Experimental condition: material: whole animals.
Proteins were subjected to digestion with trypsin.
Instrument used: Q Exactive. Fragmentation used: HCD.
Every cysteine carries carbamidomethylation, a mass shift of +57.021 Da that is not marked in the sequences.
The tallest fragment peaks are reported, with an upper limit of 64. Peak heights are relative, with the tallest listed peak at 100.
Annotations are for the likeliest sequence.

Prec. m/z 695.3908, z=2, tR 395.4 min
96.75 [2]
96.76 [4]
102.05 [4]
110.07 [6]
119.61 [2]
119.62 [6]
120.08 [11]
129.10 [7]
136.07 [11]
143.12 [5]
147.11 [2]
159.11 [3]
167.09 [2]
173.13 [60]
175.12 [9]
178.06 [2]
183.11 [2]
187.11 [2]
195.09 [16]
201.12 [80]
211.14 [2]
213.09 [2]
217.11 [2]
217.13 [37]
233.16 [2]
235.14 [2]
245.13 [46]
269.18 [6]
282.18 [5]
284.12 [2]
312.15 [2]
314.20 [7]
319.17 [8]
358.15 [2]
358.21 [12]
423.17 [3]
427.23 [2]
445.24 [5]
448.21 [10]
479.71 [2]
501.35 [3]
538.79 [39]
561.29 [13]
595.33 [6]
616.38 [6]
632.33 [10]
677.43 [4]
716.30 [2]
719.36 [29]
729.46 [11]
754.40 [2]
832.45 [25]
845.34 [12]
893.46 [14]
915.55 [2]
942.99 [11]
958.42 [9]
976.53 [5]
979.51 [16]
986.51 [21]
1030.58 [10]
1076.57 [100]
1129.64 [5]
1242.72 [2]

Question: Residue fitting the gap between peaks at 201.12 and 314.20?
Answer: The distance between the peaks is 113.08, which fits the residue mass of leucine or isoleucine (L/I), 113.08.

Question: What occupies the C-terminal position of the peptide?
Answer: Arginine, i.e. R.

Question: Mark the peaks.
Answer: 175.12 (y_1 +R); 319.17 (y_3 +SG); 448.21 (y_4 +E); 561.29 (y_5 +I); 632.33 (y_6 +A); 719.36 (y_7 +S); 832.45 (y_8 +L); 979.51 (y_9 +F); 1076.57 (y_10 +P); 538.79 (y_10++); 595.33 (y_11++ +I); 201.12 (b_2 +SL); 314.20 (b_3 +I); 183.11 (b_2-H2O); 173.13 (a_2); 211.14 (internal IP); 217.13 (internal PF-CO); 245.13 (internal PF); 358.21 (internal IPF); 445.24 (internal PFLS); 102.05 (imm(E)); 120.08 (imm(F))

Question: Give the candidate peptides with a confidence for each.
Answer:
1. SLIPFLSAIESGR (secure, 99%)
Probable co-eluting peptide: GHYTEGAELVDSVLDVVRK, 3+, precursor 696.36. Ions: 147.11 (y_1); 195.09 (b_2); 358.15 (b_3); 501.35 (y_4); 616.38 (y_5); 716.30 (b_7); 729.46 (y_6); 845.34 (b_8); 915.55 (y_8); 958.42 (b_9); 1030.58 (y_9)